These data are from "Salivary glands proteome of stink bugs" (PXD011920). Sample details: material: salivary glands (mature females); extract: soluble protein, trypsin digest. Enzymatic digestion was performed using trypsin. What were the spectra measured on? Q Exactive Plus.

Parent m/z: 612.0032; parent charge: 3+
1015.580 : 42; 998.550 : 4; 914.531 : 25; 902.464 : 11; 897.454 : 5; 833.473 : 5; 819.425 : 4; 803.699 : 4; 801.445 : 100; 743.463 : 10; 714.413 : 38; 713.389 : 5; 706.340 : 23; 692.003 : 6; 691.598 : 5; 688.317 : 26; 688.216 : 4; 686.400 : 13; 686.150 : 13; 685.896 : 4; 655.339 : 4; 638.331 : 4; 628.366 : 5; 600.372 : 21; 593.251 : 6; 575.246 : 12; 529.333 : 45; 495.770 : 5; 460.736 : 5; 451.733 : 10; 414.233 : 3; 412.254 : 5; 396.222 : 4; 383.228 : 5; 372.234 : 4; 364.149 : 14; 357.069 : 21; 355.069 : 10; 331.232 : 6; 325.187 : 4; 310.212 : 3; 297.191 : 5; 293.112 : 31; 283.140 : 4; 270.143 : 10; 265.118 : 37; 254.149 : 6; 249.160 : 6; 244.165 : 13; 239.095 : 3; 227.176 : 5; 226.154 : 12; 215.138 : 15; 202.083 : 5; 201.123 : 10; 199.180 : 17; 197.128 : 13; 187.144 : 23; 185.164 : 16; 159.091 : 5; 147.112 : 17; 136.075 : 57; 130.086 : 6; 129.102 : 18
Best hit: YEAAGTLITLSNAPTAIK
Probability: 0.99
Mods: none
Elemental formula: C82H136N20O27
Monoisotopic mass: 1832.9884 Da
Mass error: -0.3 ppm
Intensity explained: 71%
Bonds covered: 12 of 17
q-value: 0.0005
Order not fixed by the main ion series: Y1-E2, A4-T6, P14-T15, A16-I17
Peaks accounted for: {"y1-H2O+": 129.102, "y1-NH3+": 130.086, "Y immonium": 136.075, "y1+": 147.112, "internal TL-CO": 187.144, "internal TL-H2O": 197.128, "internal LI-CO": 199.180, "internal LS": 201.123, "internal SN": 202.083, "internal TL": 215.138, "internal LI": 227.176, "a2+": 265.118, "internal APT": 270.143, "internal NAP": 283.140, "b2+": 293.112, "y3+": 331.232, "b3+": 364.149, "internal PTAI": 383.228, "y5+": 529.333, "b6-H2O+": 575.246, "b6+": 593.251, "y6+": 600.372, "b7+": 706.340, "y7+": 714.413, "y8+": 801.445, "b8+": 819.425, "b9-H2O+": 902.464, "y9+": 914.531, "y10-NH3+": 998.550, "y10+": 1015.580}